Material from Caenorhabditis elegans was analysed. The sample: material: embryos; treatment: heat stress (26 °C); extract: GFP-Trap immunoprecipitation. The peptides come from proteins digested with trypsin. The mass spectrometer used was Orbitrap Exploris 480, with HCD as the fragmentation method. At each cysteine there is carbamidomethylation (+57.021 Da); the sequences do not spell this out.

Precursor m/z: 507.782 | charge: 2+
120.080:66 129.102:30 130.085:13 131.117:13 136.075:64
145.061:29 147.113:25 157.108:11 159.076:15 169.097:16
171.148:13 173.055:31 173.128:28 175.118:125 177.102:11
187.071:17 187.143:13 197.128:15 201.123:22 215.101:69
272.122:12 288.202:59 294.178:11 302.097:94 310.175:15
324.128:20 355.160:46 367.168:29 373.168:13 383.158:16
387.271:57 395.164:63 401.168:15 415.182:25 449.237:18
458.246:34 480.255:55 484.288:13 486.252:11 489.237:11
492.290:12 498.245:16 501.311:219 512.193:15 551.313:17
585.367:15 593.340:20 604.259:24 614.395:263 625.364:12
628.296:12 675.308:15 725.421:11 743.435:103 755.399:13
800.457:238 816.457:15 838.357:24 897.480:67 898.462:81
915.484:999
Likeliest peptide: VN[+0.9840]GELNVLR (almost certain)
Mods: deamidation on N2
Chemical formula: C43H75N13O15
Theoretical neutral mass: 1013.5506 Da
Matched intensity: 77%
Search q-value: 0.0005
From protein: Spindle-defective protein 5 (spd-5, P91349)
Position in protein: 358-366
Species: Caenorhabditis elegans
Observed mass: 1013.549 Da
Fragment matches: 145.061 is int(N[+0.9840]G-CO); 157.108 is y1-H2O+; 159.076 is int(GE-CO); 173.055 is int(N[+0.9840]G); 175.118 is y1+; 187.071 is int(GE); 215.101 is b2+; 272.122 is b3+; 288.202 is y2+; 302.097 is int(N[+0.9840]GE); 373.168 is a4+; 383.158 is b4-H2O+; 387.271 is y3+; 401.168 is b4+; 415.182 is int(N[+0.9840]GEL); 449.237 is y8-H2O++; 458.246 is y8++; 484.288 is y4-NH3+; 501.311 is y4+; 614.395 is y5+; 628.296 is b6+; 725.421 is y6-H2O+; 743.435 is y6+; 800.457 is y7+; 897.480 is y8-H2O+; 898.462 is y8-NH3+; 915.484 is y8+